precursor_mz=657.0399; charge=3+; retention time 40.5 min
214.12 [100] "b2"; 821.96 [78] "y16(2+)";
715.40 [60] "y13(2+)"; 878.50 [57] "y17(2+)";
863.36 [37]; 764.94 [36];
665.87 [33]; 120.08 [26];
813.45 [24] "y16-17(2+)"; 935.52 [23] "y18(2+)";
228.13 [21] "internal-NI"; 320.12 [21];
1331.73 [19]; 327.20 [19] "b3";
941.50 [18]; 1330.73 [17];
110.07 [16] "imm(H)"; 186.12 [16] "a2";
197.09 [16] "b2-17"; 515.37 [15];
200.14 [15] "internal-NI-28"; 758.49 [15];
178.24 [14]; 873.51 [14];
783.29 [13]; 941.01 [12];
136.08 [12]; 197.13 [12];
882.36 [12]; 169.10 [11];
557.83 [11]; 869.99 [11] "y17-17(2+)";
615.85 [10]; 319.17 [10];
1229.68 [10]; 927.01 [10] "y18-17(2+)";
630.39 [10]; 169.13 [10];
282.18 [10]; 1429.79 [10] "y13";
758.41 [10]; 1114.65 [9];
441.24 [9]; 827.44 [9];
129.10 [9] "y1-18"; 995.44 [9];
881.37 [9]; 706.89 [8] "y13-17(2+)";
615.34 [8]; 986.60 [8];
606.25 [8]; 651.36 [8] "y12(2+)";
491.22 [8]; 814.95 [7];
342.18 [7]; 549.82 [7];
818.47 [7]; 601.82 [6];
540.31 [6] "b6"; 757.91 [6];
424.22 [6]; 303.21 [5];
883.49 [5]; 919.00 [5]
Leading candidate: VNIGVGKKPGILISGHDLK with an aluminium ion in place of three protons (+23.958 Da); the site is not settled (very low)
Precursor neutral mass: 1968.098 Da

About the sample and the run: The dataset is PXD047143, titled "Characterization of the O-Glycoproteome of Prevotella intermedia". Organism of origin: Prevotella intermedia ATCC 25611 = DSM 20706. Sample details: strain: ATCC 25611. Proteolysis was carried out with trypsin. What were the spectra measured on? Orbitrap Fusion Lumos.